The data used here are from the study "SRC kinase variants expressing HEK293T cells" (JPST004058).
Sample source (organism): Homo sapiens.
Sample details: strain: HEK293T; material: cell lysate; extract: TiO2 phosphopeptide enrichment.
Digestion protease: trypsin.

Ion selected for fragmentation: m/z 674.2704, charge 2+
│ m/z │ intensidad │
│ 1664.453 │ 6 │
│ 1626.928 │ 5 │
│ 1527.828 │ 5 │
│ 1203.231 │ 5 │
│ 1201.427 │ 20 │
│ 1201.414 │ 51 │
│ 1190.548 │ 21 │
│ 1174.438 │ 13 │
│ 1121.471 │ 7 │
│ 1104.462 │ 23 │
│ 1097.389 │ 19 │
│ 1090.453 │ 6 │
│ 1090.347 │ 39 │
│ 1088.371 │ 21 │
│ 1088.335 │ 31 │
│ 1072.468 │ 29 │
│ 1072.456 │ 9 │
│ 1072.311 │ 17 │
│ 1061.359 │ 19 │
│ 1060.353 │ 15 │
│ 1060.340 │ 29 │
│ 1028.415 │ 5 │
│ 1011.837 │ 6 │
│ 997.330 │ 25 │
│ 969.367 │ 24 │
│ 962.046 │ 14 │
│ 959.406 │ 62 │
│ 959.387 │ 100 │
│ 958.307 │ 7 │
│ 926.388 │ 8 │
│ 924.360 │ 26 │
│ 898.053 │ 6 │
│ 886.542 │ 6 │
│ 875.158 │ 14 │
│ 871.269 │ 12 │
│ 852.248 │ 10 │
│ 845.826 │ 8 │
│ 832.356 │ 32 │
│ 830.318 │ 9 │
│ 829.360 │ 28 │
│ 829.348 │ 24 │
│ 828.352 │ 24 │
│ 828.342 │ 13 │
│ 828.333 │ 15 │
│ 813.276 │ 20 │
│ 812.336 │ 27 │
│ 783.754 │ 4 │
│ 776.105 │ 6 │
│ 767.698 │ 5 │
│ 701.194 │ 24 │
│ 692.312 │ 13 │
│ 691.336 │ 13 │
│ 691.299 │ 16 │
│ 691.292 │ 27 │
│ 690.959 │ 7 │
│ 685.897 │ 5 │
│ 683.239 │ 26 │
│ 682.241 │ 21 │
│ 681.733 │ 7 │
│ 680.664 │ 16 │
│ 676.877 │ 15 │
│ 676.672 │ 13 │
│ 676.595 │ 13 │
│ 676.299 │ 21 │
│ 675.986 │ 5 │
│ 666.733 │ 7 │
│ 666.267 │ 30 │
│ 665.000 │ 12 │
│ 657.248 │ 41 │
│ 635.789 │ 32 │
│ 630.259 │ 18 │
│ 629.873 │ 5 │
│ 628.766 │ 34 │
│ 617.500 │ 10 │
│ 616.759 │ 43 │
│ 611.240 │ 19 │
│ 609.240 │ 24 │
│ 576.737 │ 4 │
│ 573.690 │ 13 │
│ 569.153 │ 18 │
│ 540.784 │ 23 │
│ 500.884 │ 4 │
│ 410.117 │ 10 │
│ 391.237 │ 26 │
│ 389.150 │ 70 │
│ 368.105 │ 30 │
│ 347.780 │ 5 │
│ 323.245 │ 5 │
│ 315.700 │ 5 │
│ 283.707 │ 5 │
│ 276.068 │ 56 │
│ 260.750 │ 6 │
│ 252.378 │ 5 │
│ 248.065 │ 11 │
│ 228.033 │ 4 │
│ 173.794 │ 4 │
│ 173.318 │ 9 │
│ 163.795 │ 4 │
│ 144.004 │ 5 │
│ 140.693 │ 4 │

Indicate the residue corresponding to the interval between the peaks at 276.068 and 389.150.
With a residue mass of 113.084, leucine or isoleucine (L/I) matches the gap of 113.082.

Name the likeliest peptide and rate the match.
DC(+57.02)IMHGY(+79.97)MLK
ID confidence: 99%

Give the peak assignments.
* 391.237 = y3
* 691.292 = y5
* 828.352 = y6
* 959.387 = y7
* 1072.468 = y8
* 616.759 = y9²⁺
* 276.068 = b2
* 389.150 = b3
* 657.248 = b5
* 1088.335 = b8
* 1201.427 = b9
* 248.065 = a2
* 1060.353 = a8
* 829.348 = y6 13C
* 1061.359 = a8 13C

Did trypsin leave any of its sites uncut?
None.

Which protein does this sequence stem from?
G protein-coupled receptor kinase 3 (GRK3, P35626), residues 558 to 567.